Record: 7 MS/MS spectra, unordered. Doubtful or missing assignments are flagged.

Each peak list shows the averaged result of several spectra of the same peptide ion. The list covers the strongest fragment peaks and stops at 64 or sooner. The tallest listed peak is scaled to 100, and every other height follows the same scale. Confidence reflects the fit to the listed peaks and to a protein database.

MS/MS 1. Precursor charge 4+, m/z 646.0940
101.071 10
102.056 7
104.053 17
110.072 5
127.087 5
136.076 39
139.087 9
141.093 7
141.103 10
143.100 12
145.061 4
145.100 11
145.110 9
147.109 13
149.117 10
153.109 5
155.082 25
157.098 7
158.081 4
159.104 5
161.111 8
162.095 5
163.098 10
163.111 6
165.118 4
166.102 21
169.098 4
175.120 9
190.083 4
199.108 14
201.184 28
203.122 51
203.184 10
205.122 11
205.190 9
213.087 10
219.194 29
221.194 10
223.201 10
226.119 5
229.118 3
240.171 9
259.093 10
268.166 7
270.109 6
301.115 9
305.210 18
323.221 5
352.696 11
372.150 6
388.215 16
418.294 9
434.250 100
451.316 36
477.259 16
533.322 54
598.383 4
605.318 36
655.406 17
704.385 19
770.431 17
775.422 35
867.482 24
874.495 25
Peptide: [iTRAQ8plex]-GDQVAVMAN[Deamidated]GQAPGLPN[Deamidated]GFK[iTRAQ8plex] - 99%
Fragment assignments:
101.071 10 imm Q
102.056 7 ?
104.053 17 imm M
110.072 5 ?
127.087 5 ?
136.076 39 ?
139.087 9 ?
141.093 7 ?
141.103 10 ?
143.100 12 ?
145.061 4 ?
145.100 11 ?
145.110 9 ?
147.109 13 ?
149.117 10 ?
153.109 5 ?
155.082 25 ?
157.098 7 ?
158.081 4 ?
159.104 5 ?
161.111 8 ?
162.095 5 ?
163.098 10 ?
163.111 6 ?
165.118 4 ?
166.102 21 ?
169.098 4 ?
175.120 9 ?
190.083 4 ?
199.108 14 ?
201.184 28 ?
203.122 51 ?
203.184 10 ?
205.122 11 ?
205.190 9 ?
213.087 10 ?
219.194 29 ?
221.194 10 ?
223.201 10 ?
226.119 5 internal APG
229.118 3 ?
240.171 9 ?
259.093 10 ?
268.166 7 internal PGL
270.109 6 internal PN[Deamidated]G
301.115 9 internal N[Deamidated]GQ
305.210 18 tag ion
323.221 5 ?
352.696 11 ?
372.150 6 internal AN[Deamidated]GQ
388.215 16 ?
418.294 9 ?
434.250 100 y5^2
451.316 36 y1
477.259 16 b2
533.322 54 ?
598.383 4 y2
605.318 36 b3
655.406 17 y3
704.385 19 b4
770.431 17 y4
775.422 35 b5
867.482 24 y5
874.495 25 b6

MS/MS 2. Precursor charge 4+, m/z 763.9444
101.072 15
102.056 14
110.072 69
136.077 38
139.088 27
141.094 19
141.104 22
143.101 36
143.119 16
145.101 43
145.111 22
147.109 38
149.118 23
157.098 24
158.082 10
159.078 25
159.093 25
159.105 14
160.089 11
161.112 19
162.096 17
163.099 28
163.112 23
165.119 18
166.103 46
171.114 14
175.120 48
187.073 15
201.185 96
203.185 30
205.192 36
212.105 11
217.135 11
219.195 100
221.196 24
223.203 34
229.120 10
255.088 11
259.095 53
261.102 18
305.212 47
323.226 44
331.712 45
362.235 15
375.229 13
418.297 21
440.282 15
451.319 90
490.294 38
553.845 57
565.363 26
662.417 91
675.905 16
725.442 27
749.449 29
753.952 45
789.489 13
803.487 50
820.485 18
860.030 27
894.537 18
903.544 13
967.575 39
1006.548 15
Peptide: [iTRAQ8plex]-GQPSK[iTRAQ8plex]PFVGVLSAGIN[Deamidated]AASPNK[iTRAQ8plex] - 99%
Fragment assignments:
101.072 15 imm Q
102.056 14 ?
110.072 69 ?
136.077 38 ?
139.088 27 ?
141.094 19 ?
141.104 22 ?
143.101 36 ?
143.119 16 ?
145.101 43 ?
145.111 22 ?
147.109 38 ?
149.118 23 ?
157.098 24 ?
158.082 10 ?
159.078 25 ?
159.093 25 ?
159.105 14 ?
160.089 11 ?
161.112 19 ?
162.096 17 ?
163.099 28 ?
163.112 23 ?
165.119 18 ?
166.103 46 ?
171.114 14 ?
175.120 48 ?
187.073 15 ?
201.185 96 ?
203.185 30 ?
205.192 36 ?
212.105 11 ?
217.135 11 ?
219.195 100 ?
221.196 24 ?
223.203 34 ?
229.120 10 ?
255.088 11 ?
259.095 53 ?
261.102 18 ?
305.212 47 tag ion
323.226 44 ?
331.712 45 y3^2
362.235 15 b1
375.229 13 y4^2
418.297 21 ?
440.282 15 ?
451.319 90 y1
490.294 38 b2
553.845 57 b5^2
565.363 26 y2
662.417 91 y3
675.905 16 b7^2
725.442 27 b8^2
749.449 29 y4
753.952 45 b9^2
789.489 13 ?
803.487 50 b10^2
820.485 18 y5
860.030 27 b11^2
894.537 18 b12-H2O^2
903.544 13 b12^2
967.575 39 b14^2
1006.548 15 y7

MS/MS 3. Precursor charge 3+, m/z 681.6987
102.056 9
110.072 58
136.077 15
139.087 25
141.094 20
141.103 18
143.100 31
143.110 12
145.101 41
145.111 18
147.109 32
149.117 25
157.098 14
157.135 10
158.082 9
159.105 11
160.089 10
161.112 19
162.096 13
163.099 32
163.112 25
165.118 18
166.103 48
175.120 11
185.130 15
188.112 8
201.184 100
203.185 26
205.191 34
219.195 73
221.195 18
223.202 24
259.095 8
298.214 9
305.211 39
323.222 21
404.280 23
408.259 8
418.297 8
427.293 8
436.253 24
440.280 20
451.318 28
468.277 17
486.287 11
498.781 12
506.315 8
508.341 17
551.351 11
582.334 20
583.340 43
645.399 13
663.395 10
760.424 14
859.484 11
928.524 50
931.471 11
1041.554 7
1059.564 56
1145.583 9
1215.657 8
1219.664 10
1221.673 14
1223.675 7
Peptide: [iTRAQ8plex]-EQAAAQESAN[Deamidated]LSSK[iTRAQ8plex] - 60%
Fragment assignments:
102.056 9 imm E
110.072 58 ?
136.077 15 ?
139.087 25 ?
141.094 20 ?
141.103 18 ?
143.100 31 ?
143.110 12 ?
145.101 41 ?
145.111 18 ?
147.109 32 ?
149.117 25 ?
157.098 14 ?
157.135 10 ?
158.082 9 ?
159.105 11 ?
160.089 10 ?
161.112 19 ?
162.096 13 ?
163.099 32 ?
163.112 25 ?
165.118 18 ?
166.103 48 ?
175.120 11 ?
185.130 15 ?
188.112 8 ?
201.184 100 ?
203.185 26 ?
205.191 34 ?
219.195 73 ?
221.195 18 ?
223.202 24 ?
259.095 8 ?
298.214 9 ?
305.211 39 tag ion
323.222 21 ?
404.280 23 ?
408.259 8 ?
418.297 8 ?
427.293 8 ?
436.253 24 ?
440.280 20 ?
451.318 28 y1
468.277 17 ?
486.287 11 ?
498.781 12 ?
506.315 8 ?
508.341 17 ?
551.351 11 ?
582.334 20 ?
583.340 43 ?
645.399 13 ?
663.395 10 ?
760.424 14 ?
859.484 11 ?
928.524 50 ?
931.471 11 ?
1041.554 7 ?
1059.564 56 ?
1145.583 9 ?
1215.657 8 ?
1219.664 10 ?
1221.673 14 ?
1223.675 7 ?

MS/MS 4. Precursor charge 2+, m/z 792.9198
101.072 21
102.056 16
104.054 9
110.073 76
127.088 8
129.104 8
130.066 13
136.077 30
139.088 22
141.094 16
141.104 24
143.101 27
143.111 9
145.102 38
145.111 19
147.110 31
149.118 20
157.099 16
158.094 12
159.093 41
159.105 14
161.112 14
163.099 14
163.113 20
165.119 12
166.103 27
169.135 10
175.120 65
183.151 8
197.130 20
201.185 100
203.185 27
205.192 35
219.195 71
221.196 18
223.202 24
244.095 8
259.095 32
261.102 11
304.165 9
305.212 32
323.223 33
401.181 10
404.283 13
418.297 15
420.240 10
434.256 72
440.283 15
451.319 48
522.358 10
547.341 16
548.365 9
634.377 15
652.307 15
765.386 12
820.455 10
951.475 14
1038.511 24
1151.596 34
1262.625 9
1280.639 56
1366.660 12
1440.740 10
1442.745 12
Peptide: [iTRAQ8plex]-ELSWLSFNER - 99%
Fragment assignments:
101.072 21 ?
102.056 16 imm E
104.054 9 ?
110.073 76 ?
127.088 8 ?
129.104 8 ?
130.066 13 ?
136.077 30 ?
139.088 22 ?
141.094 16 ?
141.104 24 ?
143.101 27 ?
143.111 9 ?
145.102 38 ?
145.111 19 ?
147.110 31 ?
149.118 20 ?
157.099 16 ?
158.094 12 y1-NH3
159.093 41 imm W
159.105 14 ?
161.112 14 ?
163.099 14 ?
163.113 20 ?
165.119 12 ?
166.103 27 ?
169.135 10 ?
175.120 65 y1
183.151 8 ?
197.130 20 ?
201.185 100 ?
203.185 27 ?
205.192 35 ?
219.195 71 ?
221.196 18 ?
223.202 24 ?
244.095 8 ?
259.095 32 ?
261.102 11 ?
304.165 9 y2
305.212 32 tag ion
323.223 33 ?
401.181 10 y3-NH3
404.283 13 ?
418.297 15 ?
420.240 10 ?
434.256 72 b1
440.283 15 ?
451.319 48 ?
522.358 10 ?
547.341 16 b2
548.365 9 ?
634.377 15 b3
652.307 15 y5
765.386 12 y6
820.455 10 b4
951.475 14 y7
1038.511 24 y8
1151.596 34 y9
1262.625 9 ?
1280.639 56 ?
1366.660 12 ?
1440.740 10 ?
1442.745 12 ?

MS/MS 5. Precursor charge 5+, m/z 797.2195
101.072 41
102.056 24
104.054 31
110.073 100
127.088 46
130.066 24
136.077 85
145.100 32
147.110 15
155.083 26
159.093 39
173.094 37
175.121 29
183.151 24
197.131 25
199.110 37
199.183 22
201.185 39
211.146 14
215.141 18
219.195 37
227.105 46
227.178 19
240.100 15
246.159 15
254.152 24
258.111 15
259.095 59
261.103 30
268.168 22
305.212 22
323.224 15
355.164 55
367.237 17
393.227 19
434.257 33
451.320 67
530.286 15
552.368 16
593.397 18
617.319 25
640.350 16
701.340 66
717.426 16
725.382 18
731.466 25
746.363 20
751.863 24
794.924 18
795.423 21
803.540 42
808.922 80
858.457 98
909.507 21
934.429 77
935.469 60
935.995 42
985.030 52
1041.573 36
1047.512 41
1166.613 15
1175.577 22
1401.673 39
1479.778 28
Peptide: [iTRAQ8plex]-EYQAIEQLAEHVPGVLLLTATPEQLGMESHFAR - 99%
Fragment assignments:
101.072 41 imm Q
102.056 24 imm E
104.054 31 imm M
110.073 100 imm H
127.088 46 internal PG-CO
130.066 24 ?
136.077 85 imm Y
145.100 32 internal TA-CO
147.110 15 ?
155.083 26 internal PG
159.093 39 ?
173.094 37 internal TA
175.121 29 y1
183.151 24 ?
197.131 25 internal VP
199.110 37 internal TP
199.183 22 internal LL-CO
201.185 39 ?
211.146 14 ?
215.141 18 internal LT
219.195 37 ?
227.105 46 internal PE
227.178 19 internal LL
240.100 15 internal EQ-H2O
246.159 15 y2
254.152 24 internal VPG
258.111 15 internal EQ
259.095 59 ?
261.103 30 ?
268.168 22 ?
305.212 22 tag ion
323.224 15 ?
355.164 55 internal PEQ
367.237 17 internal PGVL
393.227 19 y3
434.257 33 b1
451.320 67 ?
530.286 15 y4
552.368 16 ?
593.397 18 ?
617.319 25 y5
640.350 16 ?
701.340 66 y12^2
717.426 16 ?
725.382 18 b3
731.466 25 ?
746.363 20 y6
751.863 24 y13^2
794.924 18 ?
795.423 21 ?
803.540 42 ?
808.922 80 b11^2
858.457 98 b12^2
909.507 21 b5
934.429 77 y8
935.469 60 ?
935.995 42 ?
985.030 52 b15^2
1041.573 36 b16^2
1047.512 41 y9
1166.613 15 b7
1175.577 22 y10
1401.673 39 y12
1479.778 28 b10

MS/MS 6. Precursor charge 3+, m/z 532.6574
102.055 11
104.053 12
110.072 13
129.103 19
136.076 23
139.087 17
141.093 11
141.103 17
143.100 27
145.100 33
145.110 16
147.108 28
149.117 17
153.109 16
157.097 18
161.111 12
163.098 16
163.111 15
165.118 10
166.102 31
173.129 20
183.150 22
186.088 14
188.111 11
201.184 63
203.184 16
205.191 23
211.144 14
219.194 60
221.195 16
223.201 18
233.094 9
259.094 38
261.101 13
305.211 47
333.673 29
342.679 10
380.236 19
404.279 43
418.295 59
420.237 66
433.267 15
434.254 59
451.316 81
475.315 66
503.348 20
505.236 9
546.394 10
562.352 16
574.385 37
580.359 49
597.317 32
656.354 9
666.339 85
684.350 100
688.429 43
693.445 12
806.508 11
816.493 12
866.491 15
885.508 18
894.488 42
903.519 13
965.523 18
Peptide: [iTRAQ8plex]-IGVNAGSLEK[iTRAQ8plex] - 99%
Fragment assignments:
102.055 11 imm E
104.053 12 ?
110.072 13 ?
129.103 19 ?
136.076 23 ?
139.087 17 ?
141.093 11 ?
141.103 17 ?
143.100 27 ?
145.100 33 ?
145.110 16 ?
147.108 28 ?
149.117 17 ?
153.109 16 ?
157.097 18 ?
161.111 12 ?
163.098 16 ?
163.111 15 ?
165.118 10 ?
166.102 31 ?
173.129 20 ?
183.150 22 ?
186.088 14 ?
188.111 11 ?
201.184 63 ?
203.184 16 ?
205.191 23 ?
211.144 14 ?
219.194 60 ?
221.195 16 ?
223.201 18 ?
233.094 9 ?
259.094 38 ?
261.101 13 ?
305.211 47 tag ion
333.673 29 ?
342.679 10 ?
380.236 19 ?
404.279 43 ?
418.295 59 b1
420.237 66 ?
433.267 15 ?
434.254 59 ?
451.316 81 y1
475.315 66 b2
503.348 20 ?
505.236 9 ?
546.394 10 a3
562.352 16 y2-H2O
574.385 37 b3
580.359 49 y2
597.317 32 ?
656.354 9 ?
666.339 85 ?
684.350 100 ?
688.429 43 b4
693.445 12 y3
806.508 11 ?
816.493 12 b6
866.491 15 ?
885.508 18 b7-H2O
894.488 42 ?
903.519 13 b7
965.523 18 ?

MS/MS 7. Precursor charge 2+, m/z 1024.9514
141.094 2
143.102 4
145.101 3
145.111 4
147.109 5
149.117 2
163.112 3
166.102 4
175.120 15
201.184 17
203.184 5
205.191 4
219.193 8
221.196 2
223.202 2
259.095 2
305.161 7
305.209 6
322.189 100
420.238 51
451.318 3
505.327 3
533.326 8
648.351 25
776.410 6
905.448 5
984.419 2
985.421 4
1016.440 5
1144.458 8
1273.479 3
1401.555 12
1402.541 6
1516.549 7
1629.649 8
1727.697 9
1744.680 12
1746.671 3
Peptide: [iTRAQ8plex]-DLDQEC[Carbamidomethyl]GSTC[Carbamidomethyl]AADFR - 99%
Fragment assignments:
141.094 2 ?
143.102 4 ?
145.101 3 ?
145.111 4 ?
147.109 5 ?
149.117 2 ?
163.112 3 ?
166.102 4 ?
175.120 15 y1
201.184 17 ?
203.184 5 ?
205.191 4 ?
219.193 8 ?
221.196 2 ?
223.202 2 ?
259.095 2 ?
305.161 7 y2-NH3
305.209 6 tag ion
322.189 100 y2
420.238 51 b1
451.318 3 ?
505.327 3 a2
533.326 8 b2
648.351 25 b3
776.410 6 b4
905.448 5 b5
984.419 2 y9
985.421 4 ?
1016.440 5 prec-NH3^2
1144.458 8 y10
1273.479 3 y11
1401.555 12 y12
1402.541 6 y12 13C
1516.549 7 y13
1629.649 8 y14
1727.697 9 b13
1744.680 12 ?
1746.671 3 ?

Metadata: The analysed material came from Escherichia coli. Which fragmentation method? HCD.